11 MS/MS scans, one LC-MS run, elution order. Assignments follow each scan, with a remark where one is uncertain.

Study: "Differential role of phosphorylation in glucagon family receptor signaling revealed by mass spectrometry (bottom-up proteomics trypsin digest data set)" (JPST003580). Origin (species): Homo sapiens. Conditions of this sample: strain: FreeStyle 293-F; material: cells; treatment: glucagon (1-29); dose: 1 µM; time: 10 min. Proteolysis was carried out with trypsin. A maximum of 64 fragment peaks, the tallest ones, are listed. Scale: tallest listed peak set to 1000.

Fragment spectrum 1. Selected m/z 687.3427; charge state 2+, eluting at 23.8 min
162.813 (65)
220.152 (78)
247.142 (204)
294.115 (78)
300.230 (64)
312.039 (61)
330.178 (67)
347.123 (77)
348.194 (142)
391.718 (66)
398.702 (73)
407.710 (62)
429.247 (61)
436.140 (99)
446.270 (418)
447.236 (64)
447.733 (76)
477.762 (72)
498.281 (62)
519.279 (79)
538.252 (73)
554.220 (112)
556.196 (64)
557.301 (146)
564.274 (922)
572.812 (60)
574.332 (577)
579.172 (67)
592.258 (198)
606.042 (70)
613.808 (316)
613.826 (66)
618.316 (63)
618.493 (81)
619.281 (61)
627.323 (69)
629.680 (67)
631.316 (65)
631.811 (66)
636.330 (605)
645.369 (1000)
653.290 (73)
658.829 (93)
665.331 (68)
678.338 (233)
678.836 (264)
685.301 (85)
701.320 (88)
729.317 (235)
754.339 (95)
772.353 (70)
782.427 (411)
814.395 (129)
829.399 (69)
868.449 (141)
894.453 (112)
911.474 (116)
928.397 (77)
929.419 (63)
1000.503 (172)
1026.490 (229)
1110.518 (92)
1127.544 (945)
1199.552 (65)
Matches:
#1 FVTDEHAQGTLR [very strong]
Mods: none
Explained intensity: 66%
Bonds covered: 9 of 11
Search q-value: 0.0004
Protein's organism: Homo sapiens
Specificity: one end was not made by the enzyme
Order not fixed by the main ion series: G9-L11
What each peak is: 645.369 -> y_6, 1127.544 -> y_10, 564.274 -> y_10++, 574.332 -> y_5, 446.270 -> y_4, 782.427 -> y_7, 613.808 -> y_11++, 678.836 -> p-NH3++, 729.317 -> b_6, 678.338 -> p-H2O++, 1026.490 -> y_9, 247.142 -> b_2, 592.258 -> b_5, 557.301 -> y_5-NH3, 348.194 -> b_3, 911.474 -> y_8, 894.453 -> y_8-NH3, 1110.518 -> y_10-NH3, 701.320 -> a_6, 447.733 -> y_8-NH3++, 330.178 -> b_3-H2O, 391.718 -> y_7++, 1199.552 -> b_11, 447.236 -> y_8-H2O++, 429.247 -> y_4-NH3

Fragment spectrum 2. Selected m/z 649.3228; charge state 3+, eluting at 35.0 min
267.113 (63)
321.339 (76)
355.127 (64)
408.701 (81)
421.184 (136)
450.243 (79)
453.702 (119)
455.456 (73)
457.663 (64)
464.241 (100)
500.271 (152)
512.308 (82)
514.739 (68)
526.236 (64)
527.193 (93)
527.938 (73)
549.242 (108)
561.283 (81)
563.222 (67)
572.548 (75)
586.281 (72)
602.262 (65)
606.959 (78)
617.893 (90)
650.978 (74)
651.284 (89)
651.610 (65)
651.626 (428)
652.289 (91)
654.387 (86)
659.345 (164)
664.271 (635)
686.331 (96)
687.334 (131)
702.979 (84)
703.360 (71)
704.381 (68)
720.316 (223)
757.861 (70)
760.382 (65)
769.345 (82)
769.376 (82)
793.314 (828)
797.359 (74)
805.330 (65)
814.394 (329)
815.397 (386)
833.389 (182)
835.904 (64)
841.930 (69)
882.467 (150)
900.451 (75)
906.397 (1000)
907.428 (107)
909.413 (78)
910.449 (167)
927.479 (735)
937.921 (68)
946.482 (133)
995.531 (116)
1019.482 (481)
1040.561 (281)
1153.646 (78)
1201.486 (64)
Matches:
#1 KLEEE(+57.02)QIILEDQNC(+57.02)K [moderate]
What each peak is: 906.397 -> y_7, 793.314 -> y_6, 927.479 -> b_7, 664.271 -> y_5, 1019.482 -> y_8, 814.394 -> b_6, 1040.561 -> b_8, 910.449 -> b_7-NH3, 500.271 -> b_4, 421.184 -> y_3, 453.702 -> y_7++, 549.242 -> y_4, 464.241 -> b_7++, 686.331 -> b_5, 1153.646 -> b_9, 797.359 -> b_6-NH3

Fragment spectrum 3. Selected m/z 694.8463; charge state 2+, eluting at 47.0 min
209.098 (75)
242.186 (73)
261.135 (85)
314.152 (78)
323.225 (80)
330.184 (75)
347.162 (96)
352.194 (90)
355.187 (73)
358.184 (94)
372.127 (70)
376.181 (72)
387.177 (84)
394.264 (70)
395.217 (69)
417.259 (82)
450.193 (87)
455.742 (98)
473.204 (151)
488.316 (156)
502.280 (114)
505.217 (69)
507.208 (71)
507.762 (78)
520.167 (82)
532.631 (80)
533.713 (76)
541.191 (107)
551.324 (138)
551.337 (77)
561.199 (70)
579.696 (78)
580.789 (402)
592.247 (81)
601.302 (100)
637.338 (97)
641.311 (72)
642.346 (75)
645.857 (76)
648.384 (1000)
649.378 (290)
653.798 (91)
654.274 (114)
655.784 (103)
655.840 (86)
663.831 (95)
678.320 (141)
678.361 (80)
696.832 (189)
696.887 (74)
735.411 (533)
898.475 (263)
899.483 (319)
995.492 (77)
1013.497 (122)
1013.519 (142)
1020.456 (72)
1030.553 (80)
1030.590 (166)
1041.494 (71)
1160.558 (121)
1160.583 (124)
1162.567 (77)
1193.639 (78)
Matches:
#1 DLFDYSPPLH(+57.02)K [moderate]
What each peak is: 648.384 -> y_5, 735.411 -> y_6, 580.789 -> y_9++, 898.475 -> y_7, 473.204 -> b_4-H2O, 551.324 -> y_4, 1160.583 -> y_9, 1013.497 -> y_8, 654.274 -> b_5, 637.338 -> y_10++, 995.492 -> y_8-H2O, 376.181 -> b_3

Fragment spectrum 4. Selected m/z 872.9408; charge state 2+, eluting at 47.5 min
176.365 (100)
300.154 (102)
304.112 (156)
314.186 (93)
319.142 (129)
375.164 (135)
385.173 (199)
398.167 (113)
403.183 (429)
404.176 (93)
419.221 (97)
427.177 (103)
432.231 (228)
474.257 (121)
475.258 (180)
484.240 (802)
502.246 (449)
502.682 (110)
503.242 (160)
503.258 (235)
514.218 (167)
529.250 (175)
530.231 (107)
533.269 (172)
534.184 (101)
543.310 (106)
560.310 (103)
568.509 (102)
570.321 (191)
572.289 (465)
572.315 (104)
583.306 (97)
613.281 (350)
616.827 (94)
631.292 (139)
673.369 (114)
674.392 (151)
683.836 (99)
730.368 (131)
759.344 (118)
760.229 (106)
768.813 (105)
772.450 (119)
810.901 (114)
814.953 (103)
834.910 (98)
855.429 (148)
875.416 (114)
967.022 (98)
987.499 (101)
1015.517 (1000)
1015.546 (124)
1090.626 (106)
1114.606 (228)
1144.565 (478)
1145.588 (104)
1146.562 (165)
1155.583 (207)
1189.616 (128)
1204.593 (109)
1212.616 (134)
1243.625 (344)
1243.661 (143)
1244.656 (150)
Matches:
#1 (+57.02)-FNLTGLNEQVPHYR [weak]
What each peak is: 572.289 -> y_4, 432.231 -> b_3, 1155.583 -> y_9, 533.269 -> b_4, 1212.616 -> y_10, 319.142 -> b_2

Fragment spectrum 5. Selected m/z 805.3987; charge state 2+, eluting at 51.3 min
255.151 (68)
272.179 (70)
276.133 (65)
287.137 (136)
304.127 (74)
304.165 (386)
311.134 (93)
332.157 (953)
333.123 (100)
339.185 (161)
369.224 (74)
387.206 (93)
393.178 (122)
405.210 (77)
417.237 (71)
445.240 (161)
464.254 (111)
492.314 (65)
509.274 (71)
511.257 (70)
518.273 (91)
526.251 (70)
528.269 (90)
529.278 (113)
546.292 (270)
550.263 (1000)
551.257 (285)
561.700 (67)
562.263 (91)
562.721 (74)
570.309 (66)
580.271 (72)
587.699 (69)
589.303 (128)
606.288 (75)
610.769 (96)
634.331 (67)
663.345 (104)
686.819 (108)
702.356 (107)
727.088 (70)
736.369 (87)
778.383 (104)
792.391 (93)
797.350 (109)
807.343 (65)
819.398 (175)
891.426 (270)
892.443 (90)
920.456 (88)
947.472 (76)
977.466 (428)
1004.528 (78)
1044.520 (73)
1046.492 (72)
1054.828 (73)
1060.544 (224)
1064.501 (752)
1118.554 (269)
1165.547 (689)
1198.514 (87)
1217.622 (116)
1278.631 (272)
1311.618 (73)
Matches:
#1 SSAFVNLNNIPDYR [strong]
Mods: none
Explained intensity: 23%
Bonds covered: 6 of 13
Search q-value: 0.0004
Protein's organism: Homo sapiens
Specificity: one end was not made by the enzyme
Order not fixed by the main ion series: S1-F4, P11-R14
What each peak is: 550.263 -> y_4, 891.426 -> y_7, 1118.554 -> y_9, 1060.544 -> b_10, 393.178 -> b_4, 1217.622 -> y_10, 702.356 -> b_7-NH3, 663.345 -> y_5, 1004.528 -> y_8, 947.472 -> b_9, 606.288 -> b_6

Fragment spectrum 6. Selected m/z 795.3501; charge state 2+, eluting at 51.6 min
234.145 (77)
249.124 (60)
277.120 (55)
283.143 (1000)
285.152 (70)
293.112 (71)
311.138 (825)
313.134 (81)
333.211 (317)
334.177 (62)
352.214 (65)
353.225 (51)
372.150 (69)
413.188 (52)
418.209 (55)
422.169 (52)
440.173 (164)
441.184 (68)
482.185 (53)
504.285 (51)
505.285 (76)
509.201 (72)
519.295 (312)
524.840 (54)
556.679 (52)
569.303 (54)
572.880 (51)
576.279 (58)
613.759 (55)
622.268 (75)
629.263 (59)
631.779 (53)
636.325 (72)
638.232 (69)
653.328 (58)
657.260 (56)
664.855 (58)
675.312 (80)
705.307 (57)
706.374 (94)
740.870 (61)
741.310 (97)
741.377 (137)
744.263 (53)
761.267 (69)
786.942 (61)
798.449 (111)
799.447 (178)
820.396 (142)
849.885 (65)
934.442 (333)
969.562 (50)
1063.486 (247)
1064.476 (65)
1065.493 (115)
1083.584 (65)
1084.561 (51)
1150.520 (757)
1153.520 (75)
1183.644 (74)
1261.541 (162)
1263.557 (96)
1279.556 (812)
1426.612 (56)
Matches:
#1 YFESENDWWVSK [very strong]
Mods: none
Explained intensity: 64%
Bonds covered: 9 of 11
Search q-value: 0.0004
Protein's organism: Homo sapiens
Specificity: one end was not made by the enzyme
Order not fixed by the main ion series: D7-W8, S11-K12
What each peak is: 283.143 -> a_2, 311.138 -> b_2, 1279.556 -> y_10, 1150.520 -> y_9, 934.442 -> y_7, 333.211 -> y_3, 519.295 -> y_4, 1063.486 -> y_8, 440.173 -> b_3, 1261.541 -> y_10-H2O, 820.396 -> y_6, 234.145 -> y_2, 509.201 -> b_4-H2O, 249.124 -> int(FE-CO), 705.307 -> y_11-NH3++, 1426.612 -> y_11, 277.120 -> int(FE), 631.779 -> y_10-NH3++, 422.169 -> b_3-H2O

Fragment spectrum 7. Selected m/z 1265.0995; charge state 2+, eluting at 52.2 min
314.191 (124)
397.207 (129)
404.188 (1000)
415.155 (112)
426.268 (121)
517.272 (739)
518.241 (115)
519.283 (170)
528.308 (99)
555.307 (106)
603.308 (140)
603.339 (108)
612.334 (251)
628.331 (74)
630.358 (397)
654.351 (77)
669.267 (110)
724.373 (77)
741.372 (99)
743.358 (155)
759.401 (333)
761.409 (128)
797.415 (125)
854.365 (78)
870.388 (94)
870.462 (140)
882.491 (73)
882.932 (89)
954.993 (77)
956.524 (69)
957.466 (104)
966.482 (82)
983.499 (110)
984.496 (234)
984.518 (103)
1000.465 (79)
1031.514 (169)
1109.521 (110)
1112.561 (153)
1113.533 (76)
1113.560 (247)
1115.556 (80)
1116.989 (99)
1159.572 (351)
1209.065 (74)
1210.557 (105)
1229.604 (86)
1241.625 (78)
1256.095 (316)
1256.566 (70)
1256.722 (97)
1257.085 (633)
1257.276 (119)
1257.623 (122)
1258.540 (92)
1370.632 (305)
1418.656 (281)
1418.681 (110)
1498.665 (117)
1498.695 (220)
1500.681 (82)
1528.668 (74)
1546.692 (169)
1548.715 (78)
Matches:
#1 IAQLE(+57.02)EELEEEQGNTELINDR [weak]
#2 (+57.02)-IAQLEEELEEEQGNTELINDR [very weak]
#3 IAQLEE(+57.02)ELEEEQGNTELINDR [very weak]
The doubt is over which residue is modified.
What each peak is, assuming the first: 404.188 -> y_3, 517.272 -> y_4, 630.358 -> y_5, 1159.572 -> y_10, 759.401 -> y_6, 1256.095 -> p-H2O++, 1370.632 -> b_11, 612.334 -> b_5, 1498.695 -> b_12, 1031.514 -> y_9, 1546.692 -> y_13, 1112.561 -> b_9, 426.268 -> b_4, 983.499 -> b_8, 957.466 -> y_8-NH3, 741.372 -> b_6, 966.482 -> b_8-NH3, 1528.668 -> y_13-H2O, 1256.566 -> p-NH3++

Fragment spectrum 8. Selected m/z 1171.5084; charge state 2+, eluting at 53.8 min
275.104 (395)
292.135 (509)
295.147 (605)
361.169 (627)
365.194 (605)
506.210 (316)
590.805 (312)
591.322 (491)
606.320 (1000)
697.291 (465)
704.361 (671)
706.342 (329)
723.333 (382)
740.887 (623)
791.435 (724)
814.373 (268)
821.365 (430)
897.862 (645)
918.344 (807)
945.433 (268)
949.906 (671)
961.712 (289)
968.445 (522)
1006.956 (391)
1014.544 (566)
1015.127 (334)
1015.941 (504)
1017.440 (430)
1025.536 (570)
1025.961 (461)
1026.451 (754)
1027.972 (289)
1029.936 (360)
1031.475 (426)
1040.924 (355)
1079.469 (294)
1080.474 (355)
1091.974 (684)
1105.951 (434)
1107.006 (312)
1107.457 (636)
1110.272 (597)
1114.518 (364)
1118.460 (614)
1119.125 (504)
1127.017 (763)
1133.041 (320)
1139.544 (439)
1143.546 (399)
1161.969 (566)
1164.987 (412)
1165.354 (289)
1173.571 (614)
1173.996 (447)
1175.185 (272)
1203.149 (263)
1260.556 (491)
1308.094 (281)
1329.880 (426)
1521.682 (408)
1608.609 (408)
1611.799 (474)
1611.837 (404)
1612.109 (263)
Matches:
#1 SPQPPVEEEDEHFDDTVVC(+57.02)L [moderate]
What each peak is: 606.320 -> b_6, 968.445 -> y_8, 292.135 -> y_2, 591.322 -> y_5, 1025.961 -> b_18++, 1105.951 -> b_19++, 821.365 -> y_7, 1017.440 -> b_18-NH3++, 706.342 -> y_6, 1079.469 -> y_18++

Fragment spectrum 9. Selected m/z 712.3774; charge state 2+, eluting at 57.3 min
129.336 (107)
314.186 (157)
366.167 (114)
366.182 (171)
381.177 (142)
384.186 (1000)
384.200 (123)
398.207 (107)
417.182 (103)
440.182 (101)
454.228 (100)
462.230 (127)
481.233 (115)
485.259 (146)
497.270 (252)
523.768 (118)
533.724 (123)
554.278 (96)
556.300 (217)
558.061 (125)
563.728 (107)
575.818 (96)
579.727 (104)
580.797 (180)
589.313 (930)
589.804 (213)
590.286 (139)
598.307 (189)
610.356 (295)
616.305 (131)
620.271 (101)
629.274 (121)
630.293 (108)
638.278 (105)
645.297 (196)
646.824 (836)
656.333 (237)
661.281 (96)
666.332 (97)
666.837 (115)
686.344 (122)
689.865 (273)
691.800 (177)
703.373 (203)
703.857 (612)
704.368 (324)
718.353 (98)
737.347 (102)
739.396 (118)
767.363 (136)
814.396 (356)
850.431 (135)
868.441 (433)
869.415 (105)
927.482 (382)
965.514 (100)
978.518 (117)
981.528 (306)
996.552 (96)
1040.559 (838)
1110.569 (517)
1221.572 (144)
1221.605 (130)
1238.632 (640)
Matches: no peptide assigned

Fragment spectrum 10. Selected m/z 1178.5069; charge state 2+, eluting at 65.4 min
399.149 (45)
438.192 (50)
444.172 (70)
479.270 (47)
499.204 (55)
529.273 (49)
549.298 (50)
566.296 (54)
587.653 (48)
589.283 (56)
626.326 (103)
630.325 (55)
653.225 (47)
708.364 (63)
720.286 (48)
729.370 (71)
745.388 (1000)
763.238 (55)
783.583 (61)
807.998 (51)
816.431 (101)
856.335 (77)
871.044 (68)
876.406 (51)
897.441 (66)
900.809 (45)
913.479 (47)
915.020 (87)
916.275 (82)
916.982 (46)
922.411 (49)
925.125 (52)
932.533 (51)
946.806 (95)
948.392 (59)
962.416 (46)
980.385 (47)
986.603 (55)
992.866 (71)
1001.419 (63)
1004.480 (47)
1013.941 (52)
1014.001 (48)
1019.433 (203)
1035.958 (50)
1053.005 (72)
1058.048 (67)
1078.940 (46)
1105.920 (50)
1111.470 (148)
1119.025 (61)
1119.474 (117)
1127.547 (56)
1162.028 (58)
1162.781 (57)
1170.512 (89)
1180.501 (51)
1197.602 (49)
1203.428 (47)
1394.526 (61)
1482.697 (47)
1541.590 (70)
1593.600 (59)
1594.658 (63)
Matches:
#1 NPTDEYLDAMM(+15.99)NEAPGPINFT [weak]
#2 NPTDEYLDAM(+15.99)MNEAPGPINFT [weak]
The doubt is over which residue is modified.
Protein's organism: Homo sapiens
What each peak is, assuming the first: 745.388 -> y_7, 1019.433 -> b_9, 626.326 -> int(PGPINF), 816.431 -> y_8, 1001.419 -> b_9-H2O, 1394.526 -> b_12-NH3, 948.392 -> b_8, 1593.600 -> b_14-H2O, 630.325 -> y_6-H2O, 720.286 -> b_6

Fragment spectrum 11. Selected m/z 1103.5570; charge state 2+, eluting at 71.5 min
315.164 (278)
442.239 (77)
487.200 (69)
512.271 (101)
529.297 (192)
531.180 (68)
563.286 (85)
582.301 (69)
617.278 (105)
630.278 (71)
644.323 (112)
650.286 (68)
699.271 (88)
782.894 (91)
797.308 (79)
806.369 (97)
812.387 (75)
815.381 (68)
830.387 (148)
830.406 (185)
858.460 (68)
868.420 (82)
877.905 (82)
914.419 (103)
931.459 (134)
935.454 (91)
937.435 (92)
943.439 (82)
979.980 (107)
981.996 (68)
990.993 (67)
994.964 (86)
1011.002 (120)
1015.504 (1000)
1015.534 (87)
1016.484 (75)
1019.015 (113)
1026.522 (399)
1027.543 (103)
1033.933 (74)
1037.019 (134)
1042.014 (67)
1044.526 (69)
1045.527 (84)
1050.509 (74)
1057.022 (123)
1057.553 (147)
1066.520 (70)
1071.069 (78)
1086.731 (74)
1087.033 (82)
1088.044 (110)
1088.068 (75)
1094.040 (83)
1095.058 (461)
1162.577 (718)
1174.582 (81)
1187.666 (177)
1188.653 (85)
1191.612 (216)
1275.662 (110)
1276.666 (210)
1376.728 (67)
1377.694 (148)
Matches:
#1 SNILTDWTIFPLDTEDAVR [strong]
Mods: none
Explained intensity: 51%
Bonds covered: 7 of 18
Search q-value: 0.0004
Protein's organism: Homo sapiens
Specificity: one end was not made by the enzyme
Order not fixed by the main ion series: S1-I3, L4-T5, P11-R19
What each peak is: 1015.504 -> y_9, 1162.577 -> y_10, 1095.058 -> p-NH3++, 1026.522 -> b_9-H2O, 315.164 -> b_3, 1191.612 -> b_10, 529.297 -> b_5, 830.406 -> b_7, 931.459 -> b_8, 644.323 -> b_6, 1275.662 -> y_11, 914.419 -> b_8-NH3, 512.271 -> b_5-NH3, 1045.527 -> b_9 13C, 1174.582 -> b_10-NH3, 442.239 -> y_4-H2O, 812.387 -> b_7-H2O, 1044.526 -> b_9, 1376.728 -> y_12